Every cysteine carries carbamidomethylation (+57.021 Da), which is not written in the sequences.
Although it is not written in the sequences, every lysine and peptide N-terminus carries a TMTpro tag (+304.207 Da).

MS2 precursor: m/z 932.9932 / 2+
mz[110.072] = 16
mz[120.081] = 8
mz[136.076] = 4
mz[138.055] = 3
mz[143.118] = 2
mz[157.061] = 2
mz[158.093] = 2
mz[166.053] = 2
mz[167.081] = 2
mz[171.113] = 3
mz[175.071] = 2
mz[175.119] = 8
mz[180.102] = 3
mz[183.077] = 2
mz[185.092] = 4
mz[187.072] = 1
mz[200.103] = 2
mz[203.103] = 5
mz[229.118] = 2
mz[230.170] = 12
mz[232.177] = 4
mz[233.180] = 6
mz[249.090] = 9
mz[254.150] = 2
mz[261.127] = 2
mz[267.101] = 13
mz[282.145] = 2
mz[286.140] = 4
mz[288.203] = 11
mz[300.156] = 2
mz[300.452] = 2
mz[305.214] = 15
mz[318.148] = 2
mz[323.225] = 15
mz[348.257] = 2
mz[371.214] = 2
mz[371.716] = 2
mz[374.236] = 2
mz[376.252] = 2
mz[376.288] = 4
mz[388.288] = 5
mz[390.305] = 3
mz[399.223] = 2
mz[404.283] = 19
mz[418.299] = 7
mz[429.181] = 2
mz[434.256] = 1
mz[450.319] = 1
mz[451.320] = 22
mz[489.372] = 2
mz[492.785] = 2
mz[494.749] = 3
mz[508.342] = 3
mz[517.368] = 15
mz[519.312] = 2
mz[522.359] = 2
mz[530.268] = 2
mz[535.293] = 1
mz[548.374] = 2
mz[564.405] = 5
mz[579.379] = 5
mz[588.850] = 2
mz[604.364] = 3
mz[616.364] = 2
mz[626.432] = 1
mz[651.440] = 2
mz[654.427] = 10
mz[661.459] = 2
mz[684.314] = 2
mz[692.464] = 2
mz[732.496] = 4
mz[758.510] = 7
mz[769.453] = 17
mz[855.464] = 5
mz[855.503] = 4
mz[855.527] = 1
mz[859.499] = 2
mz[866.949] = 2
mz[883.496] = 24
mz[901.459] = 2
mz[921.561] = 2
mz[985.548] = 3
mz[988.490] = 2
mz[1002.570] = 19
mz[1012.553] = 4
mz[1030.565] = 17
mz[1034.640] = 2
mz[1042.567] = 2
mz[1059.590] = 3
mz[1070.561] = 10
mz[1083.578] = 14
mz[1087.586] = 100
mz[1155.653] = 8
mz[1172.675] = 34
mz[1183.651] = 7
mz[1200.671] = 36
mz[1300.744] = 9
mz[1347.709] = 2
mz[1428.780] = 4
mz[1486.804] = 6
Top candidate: VIHDNFGIVEGLM(+15.99)T, 0.99
Elemental formula: C77[13C]7H134N18[15N]2O25S | Calculated monoisotopic mass: 1863.9725 Da | Precursor mass error: -0.4 ppm | Explained intensity: 63% | Bonds covered: 10 of 13 | Protein match: Glyceraldehyde-3-phosphate dehydrogenase (GAPDH, P04406) | Position in protein: 163-176 | Species: Homo sapiens | Neutral mass: 1863.972 Da | Residues the ladder does not order: V9-E10, G11-L12, M13-T14
Identified fragments: 110.072 -> imm(H); 120.081 -> imm(F); 143.118 -> int. GI-CO; 171.113 -> int. GI; 187.072 -> int. EG; 203.103 -> y2-CH4SO; 229.118 -> int. VE; 249.090 -> y2-H2O; 261.127 -> int. LM(+15.99); 267.101 -> y2; 282.145 -> int. EGL-H2O; 286.140 -> int. VEG; 300.156 -> int. EGL; 305.214 -> tag ion; 318.148 -> int. GLM(+15.99); 376.288 -> a1; 399.223 -> int. GIVE; 404.283 -> b1; 489.372 -> a2; 517.368 -> b2; 535.293 -> b7-H2O^2; 626.432 -> a3; 654.427 -> b3; 769.453 -> b4; 855.503 -> a5; 883.496 -> b5; 1002.570 -> a6; 1012.553 -> b6-H2O; 1030.565 -> b6; 1059.590 -> a7; 1070.561 -> b7-NH3; 1087.586 -> b7; 1172.675 -> a8; 1183.651 -> b8-NH3; 1200.671 -> b8; 1428.780 -> b10

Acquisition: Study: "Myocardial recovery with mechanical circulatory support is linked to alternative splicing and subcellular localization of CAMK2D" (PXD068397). Derived from Homo sapiens. enzyme=trypsin. Which instrument? Q Exactive HF-X. The peak lists were processed by MaxQuant, which moves fragments of known charge to their 1+ m/z.